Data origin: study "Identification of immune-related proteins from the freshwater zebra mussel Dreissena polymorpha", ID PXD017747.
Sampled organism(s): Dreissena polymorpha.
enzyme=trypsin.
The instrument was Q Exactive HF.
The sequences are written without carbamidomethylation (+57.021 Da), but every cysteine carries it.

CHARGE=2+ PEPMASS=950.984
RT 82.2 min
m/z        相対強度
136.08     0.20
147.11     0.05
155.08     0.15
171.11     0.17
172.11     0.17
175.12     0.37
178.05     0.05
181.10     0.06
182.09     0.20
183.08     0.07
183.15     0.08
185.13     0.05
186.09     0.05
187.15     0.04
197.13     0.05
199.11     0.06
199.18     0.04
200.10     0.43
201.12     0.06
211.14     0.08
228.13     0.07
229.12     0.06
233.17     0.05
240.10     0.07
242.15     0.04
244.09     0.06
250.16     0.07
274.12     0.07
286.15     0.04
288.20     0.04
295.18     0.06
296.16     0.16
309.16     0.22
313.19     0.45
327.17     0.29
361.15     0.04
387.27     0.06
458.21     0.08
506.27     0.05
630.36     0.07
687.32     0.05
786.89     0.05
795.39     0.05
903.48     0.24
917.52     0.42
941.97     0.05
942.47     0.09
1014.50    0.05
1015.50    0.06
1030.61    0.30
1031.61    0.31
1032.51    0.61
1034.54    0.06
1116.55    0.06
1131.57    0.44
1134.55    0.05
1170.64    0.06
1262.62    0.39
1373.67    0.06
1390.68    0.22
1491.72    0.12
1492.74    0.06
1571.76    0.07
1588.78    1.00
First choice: QALPTQMVECLNEVLR (secure)
Chemical formula: C80H137N23O26S2
Matched intensity: 73%
Cleavages seen: 12 of 15
Taxon: Dreissena polymorpha
Neutral mass: 1899.953 Da
Stretches of unproven order: Q1-A2, C10-L11, N12-E13
Fragment assignments: int(PT-CO) 171.11, a(2) 172.11, y(1) 175.12, int(PT-H2O) 181.10, b(2)-H2O 182.09, b(2)-NH3 183.08, int(LP-CO) 183.15, int(AL) 185.13, int(PT) 199.11, b(2) 200.10, int(VE-CO) 201.12, int(LP) 211.14, int(LN) 228.13, int(VE) 229.12, int(NE) 244.09, int(CL) 274.12, y(2) 288.20, b(3)-H2O 295.18, b(3)-NH3 296.16, int(PTQ-H2O) 309.16, b(3) 313.19, int(PTQ) 327.17, int(TQM) 361.15, y(3) 387.27, int(PTQM) 458.21, y(5) 630.36, y(7) 903.48, precursor-H2O++ 941.97, precursor-NH3++ 942.47, y(8)-H2O 1014.50, y(8)-H2O M+1 1015.50, y(8) 1032.51, y(9) 1131.57, y(10) 1262.62, y(11) 1390.68, y(12) 1491.72, y(13)-NH3 1571.76, y(13) 1588.78